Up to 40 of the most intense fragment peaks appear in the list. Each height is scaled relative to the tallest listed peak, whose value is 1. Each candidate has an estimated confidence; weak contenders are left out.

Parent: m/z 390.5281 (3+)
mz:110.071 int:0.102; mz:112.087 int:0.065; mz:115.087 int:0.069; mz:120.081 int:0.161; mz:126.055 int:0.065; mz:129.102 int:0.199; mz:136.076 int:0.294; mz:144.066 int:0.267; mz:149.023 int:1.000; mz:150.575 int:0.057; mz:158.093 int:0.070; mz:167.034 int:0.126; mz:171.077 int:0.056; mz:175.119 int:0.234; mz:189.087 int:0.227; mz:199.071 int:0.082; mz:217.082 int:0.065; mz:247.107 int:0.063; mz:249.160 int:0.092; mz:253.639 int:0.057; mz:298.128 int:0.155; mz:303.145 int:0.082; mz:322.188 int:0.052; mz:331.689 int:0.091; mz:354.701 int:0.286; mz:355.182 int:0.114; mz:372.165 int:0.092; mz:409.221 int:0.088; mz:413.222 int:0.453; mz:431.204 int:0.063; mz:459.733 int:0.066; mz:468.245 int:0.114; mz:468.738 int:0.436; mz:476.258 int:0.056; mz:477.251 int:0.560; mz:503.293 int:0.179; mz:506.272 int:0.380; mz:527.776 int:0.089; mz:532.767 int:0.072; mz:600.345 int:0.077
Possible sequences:
  DTQYRPSFR: 99%
Mods: none; Error: -0.0 ppm; Bond coverage: 8 of 8; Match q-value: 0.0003; Protein match: Dimethylglycine dehydrogenase, mitochondrial (DMGDH, Q9UI17); Observed mass: 1168.562 Da; Order not fixed by the main ion series: none
Matched peaks:
112.087 → immonium R-NH3
120.081 → immonium F
136.076 → immonium Y
158.093 → y1-NH3
175.119 → y1
189.087 → a2
199.071 → b2-H2O
217.082 → b2
253.639 → y4(2+)
322.188 → y2
331.689 → y5(2+)
409.221 → y3
413.222 → y6(2+)
468.245 → y7-H2O(2+)
468.738 → y7-NH3(2+)
477.251 → y7(2+)
506.272 → y4
527.776 → y8(2+)

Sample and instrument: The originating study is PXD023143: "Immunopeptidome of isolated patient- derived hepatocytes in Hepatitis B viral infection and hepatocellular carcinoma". Sample organism: Homo sapiens. Experimental condition: extract: HLA-I bound peptides (immunoprecipitation). No protease digestion was performed before the peptides were measured. The instrument in this experiment was Orbitrap Fusion Lumos; ions were fragmented by HCD.